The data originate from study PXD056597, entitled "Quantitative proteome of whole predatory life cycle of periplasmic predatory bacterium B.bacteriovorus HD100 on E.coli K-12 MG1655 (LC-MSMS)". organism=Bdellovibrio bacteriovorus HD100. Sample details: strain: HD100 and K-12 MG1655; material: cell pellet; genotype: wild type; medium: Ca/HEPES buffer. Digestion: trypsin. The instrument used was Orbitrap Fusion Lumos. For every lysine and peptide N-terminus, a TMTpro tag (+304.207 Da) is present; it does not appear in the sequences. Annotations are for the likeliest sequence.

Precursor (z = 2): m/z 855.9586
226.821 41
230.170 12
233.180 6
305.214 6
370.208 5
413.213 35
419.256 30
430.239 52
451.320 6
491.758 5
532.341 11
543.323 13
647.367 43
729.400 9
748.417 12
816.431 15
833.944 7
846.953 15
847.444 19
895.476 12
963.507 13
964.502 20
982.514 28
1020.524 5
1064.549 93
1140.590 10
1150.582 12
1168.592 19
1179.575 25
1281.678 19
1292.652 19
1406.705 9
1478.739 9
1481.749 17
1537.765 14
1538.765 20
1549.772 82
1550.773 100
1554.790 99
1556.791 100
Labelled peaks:
- y4, 430.239
- y5, 543.323
- y6, 729.400
- y7, 816.431
- y8, 963.507
- y9, 1064.549
- y10, 1179.575
- y11, 1292.652
- b1, 419.256
- b2, 532.341
- b3, 647.367
- b4, 748.417
- b5, 895.476
- b6, 982.514
- b7, 1168.592
- b8, 1281.678
- y4-NH3, 413.213
- b6-H2O, 964.502
- b7-H2O, 1150.582
- a7, 1140.590
- precursor-H2O(2+), 846.953
- precursor-NH3(2+), 847.444
- cleaved tag, 305.214
Possible peptides: {"NLDTFSWLPASR": "near certain, 99%"}
Modifications: only the fixed ones
Error: -2.1 ppm
Cleavages seen: 8 of 11
Protein match: FecR protein domain-containing protein (Bd2405, Q6MKI5)
Neutral mass: 1709.903 Da